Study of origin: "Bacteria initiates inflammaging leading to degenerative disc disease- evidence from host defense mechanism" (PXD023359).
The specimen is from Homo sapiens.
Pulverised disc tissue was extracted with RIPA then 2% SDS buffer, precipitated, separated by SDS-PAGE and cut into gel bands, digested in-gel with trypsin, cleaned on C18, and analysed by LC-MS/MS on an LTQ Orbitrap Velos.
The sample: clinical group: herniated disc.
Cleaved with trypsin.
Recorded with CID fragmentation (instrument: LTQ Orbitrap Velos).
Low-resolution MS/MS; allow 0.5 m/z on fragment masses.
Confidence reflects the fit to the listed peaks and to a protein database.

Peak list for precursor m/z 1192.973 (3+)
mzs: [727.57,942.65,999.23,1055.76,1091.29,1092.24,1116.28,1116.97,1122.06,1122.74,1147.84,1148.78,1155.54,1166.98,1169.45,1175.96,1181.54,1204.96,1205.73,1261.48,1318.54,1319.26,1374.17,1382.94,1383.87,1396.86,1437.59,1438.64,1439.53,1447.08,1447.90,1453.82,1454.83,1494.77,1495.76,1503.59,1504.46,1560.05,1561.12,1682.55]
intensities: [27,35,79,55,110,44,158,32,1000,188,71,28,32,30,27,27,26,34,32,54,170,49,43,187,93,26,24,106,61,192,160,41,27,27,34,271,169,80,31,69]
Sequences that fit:
1) LTPFIIQENLNLALNSASAIGC[Propionamide]HVVNIGAEDLR (prob. 30%)
2) none of these (prob. 70%)
Peak labels:
mz,ion
942.65,b8
999.23,y19++
1055.76,y20++
1091.29,y21++ or b21++
1122.06,y31+++
1147.84,y22++
1204.96,y23++
1261.48,y24++
1318.54,y25++
1382.94,y26++
1447.08,y27++
1453.82,y13
1454.83,y13 M+1
1503.59,y28++
1560.05,y29++